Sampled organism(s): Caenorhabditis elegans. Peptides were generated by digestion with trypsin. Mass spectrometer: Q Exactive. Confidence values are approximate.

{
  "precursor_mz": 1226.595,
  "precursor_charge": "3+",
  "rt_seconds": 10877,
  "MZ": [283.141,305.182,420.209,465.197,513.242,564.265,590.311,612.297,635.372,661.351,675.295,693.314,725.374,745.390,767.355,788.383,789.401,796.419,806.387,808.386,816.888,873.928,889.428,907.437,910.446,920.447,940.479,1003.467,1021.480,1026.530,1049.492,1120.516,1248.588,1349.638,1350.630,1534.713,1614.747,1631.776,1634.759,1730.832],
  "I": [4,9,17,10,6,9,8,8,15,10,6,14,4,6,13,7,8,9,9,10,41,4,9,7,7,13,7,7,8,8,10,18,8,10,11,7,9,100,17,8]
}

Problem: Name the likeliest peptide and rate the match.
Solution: TTDFVELTNPATNEVIAMVPNATQAEMQAAVDSAK
Reliability: 99%

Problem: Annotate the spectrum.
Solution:
* 305.182 = y3
* 420.209 = y4
* 590.311 = y6
* 661.351 = y7
* 789.401 = y8
* 920.447 = y9
* 1049.492 = y10
* 1120.516 = y11
* 1248.588 = y12
* 1349.638 = y13
* 1534.713 = y15
* 1631.776 = y16
* 1730.832 = y17
* 465.197 = b4
* 564.265 = b5
* 693.314 = b6
* 806.387 = b7
* 907.437 = b8
* 1021.480 = b9
* 675.295 = b6-H2O
* 788.383 = b7-H2O
* 889.428 = b8-H2O
* 1003.467 = b9-H2O
* 1614.747 = b15-H2O
* 283.141 = int. NPA
* 612.297 = int. PATNEV

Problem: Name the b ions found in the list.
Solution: b4, b5, b6, b7, b8 and b9.